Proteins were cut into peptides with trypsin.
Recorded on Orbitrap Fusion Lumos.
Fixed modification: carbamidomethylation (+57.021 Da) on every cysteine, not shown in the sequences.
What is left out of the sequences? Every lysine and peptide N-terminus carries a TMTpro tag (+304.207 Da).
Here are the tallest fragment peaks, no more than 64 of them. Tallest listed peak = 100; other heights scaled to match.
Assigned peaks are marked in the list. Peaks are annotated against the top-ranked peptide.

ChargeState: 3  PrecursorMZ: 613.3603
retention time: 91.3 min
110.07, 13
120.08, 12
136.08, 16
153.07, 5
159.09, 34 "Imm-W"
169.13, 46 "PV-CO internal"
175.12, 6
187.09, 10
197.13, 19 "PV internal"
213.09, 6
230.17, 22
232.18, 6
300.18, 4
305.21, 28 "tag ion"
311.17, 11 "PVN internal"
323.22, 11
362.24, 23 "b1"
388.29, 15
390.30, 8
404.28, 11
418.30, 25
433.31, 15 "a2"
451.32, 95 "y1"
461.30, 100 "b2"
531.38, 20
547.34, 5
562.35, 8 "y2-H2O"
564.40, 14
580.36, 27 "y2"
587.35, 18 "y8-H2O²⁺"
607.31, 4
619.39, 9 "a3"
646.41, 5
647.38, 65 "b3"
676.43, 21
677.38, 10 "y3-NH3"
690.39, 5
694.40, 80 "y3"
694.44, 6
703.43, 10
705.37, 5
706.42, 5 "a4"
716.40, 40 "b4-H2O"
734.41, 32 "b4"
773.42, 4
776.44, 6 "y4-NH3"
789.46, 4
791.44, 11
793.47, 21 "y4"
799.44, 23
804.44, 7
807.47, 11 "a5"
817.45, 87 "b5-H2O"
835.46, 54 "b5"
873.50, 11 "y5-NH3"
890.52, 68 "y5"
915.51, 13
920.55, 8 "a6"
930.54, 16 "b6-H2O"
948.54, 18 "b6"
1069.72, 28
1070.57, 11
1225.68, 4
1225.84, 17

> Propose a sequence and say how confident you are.
GVWSTLPVNEK (firm)

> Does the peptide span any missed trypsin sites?
It has none.

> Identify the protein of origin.
YTH domain-containing protein 1 (Ythdc1, E9Q5K9), residues 376 to 386.

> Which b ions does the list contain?
b1, b2, b3, b4, b5 and b6.